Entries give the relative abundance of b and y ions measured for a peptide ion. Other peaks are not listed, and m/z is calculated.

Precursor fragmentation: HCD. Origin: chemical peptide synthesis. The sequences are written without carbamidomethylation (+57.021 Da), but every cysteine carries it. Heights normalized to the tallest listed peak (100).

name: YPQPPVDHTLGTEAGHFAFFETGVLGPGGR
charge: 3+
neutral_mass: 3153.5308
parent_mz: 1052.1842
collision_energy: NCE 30
productMz: [175.119,261.123,386.215,389.182,443.236,556.320,682.356,712.410,796.404,797.383,813.458,824.915,850.905,860.434,924.439,924.955,942.500,959.958,1003.990,1033.492,1089.569,1107.026,1171.547,1179.585,1236.637,1237.098,1286.633,1307.674,1335.159,1383.685,1454.743,1563.744,1648.823]
height: [9,37,26,64,57,34,8,24,32,9,54,7,34,13,39,29,41,21,13,17,75,10,15,31,75,14,13,75,22,100,61,18,10]
annotation: ["y1","b2","y4","b3","y5","y6","b6","y8","y15^2","b7","y9","y16^2","b16^2","y17^2","b17^2","y18^2","y10","b18^2","y20^2","b19^2","y11","b20^2","b21^2","y23^2","y12","y24^2","y25^2","y13","y26^2","y27^2","y14","b15","y16"]

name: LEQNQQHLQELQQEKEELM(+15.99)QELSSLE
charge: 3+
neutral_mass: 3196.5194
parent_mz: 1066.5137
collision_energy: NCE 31
productMz: [148.060,243.134,261.145,348.177,371.193,435.209,485.235,548.293,560.281,613.294,624.802,681.344,741.353,745.373,805.394,809.403,873.924,878.411,991.496,1002.493,1067.014,1119.554,1123.556,1160.565,1197.074,1229.094,1248.597,1261.103,1325.624,1361.681,1382.166,1451.693,1489.739,1617.798,1746.841]
height: [49,41,100,17,41,22,12,11,6,15,40,20,17,25,9,14,18,51,39,26,88,50,63,6,57,7,42,31,55,41,9,21,28,10,21]
annotation: ["y1","b2","y2","y3","b3","y4","b4","y5","b9^2","b5","b10^2","b11^2","b6","b12^2","y7","b13^2","b14^2","b7","b8","b16^2","b17^2","b9","b18^2","y19^2","b19^2","y20^2","b10","b20^2","b21^2","b11","b22^2","y12","b12","b13","b14"]

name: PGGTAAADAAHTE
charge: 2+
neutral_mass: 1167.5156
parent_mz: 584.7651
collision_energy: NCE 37
productMz: [148.060,155.081,212.103,249.108,313.151,384.188,386.167,455.225,457.204,460.715,511.239,526.262,528.241,641.289,643.268,712.326,714.305,783.363,785.342,856.380,920.422,957.427,1014.449,1071.470]
height: [11,78,83,25,44,26,100,20,24,11,10,10,28,19,21,13,30,16,30,23,4,7,13,38]
annotation: ["y1","b2","b3","y2","b4","b5","y3","b6","y4","b11^2","b12^2","b7","y5","b8","y6","b9","y7","b10","y8","y9","b11","y10","y11","y12"]

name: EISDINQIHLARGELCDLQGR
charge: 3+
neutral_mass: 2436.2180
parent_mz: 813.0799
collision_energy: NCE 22
productMz: [175.119,243.134,330.166,445.193,473.283,558.277,602.299,637.817,672.320,694.359,695.875,748.341,762.889,788.908,800.378,819.431,861.425,883.460,913.463,940.481,982.978,997.023,1047.489,1050.521,1054.537,1098.053,1163.605]
height: [2,20,4,15,11,9,8,19,3,22,6,3,63,5,9,27,4,17,6,73,8,21,2,7,19,100,5]
annotation: ["y1","b2","b3","b4","y4","b5","y10^2","y11^2","b6","y12^2","b12^2","y6","y13^2","b14^2","b7","y14^2","y7","y15^2","b8","y16^2","b17^2","y17^2","y9","b9","y18^2","y19^2","b10"]

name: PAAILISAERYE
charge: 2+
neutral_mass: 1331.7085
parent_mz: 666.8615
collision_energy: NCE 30
productMz: [148.060,169.097,240.134,311.124,353.218,466.302,467.225,490.756,511.803,579.386,593.335,596.267,666.419,667.305,754.337,867.421,980.505,1022.599,1093.589,1164.626,1185.663,1235.663]
height: [3,38,100,2,67,45,6,1,4,8,2,7,1,14,70,74,73,1,20,23,1,10]
annotation: ["y1","b2","b3","y2","b4","b5","y3","y8^2","b10^2","b6","b11^2","y4","b7","y5","y6","y7","y8","b10","y9","y10","b11","y11"]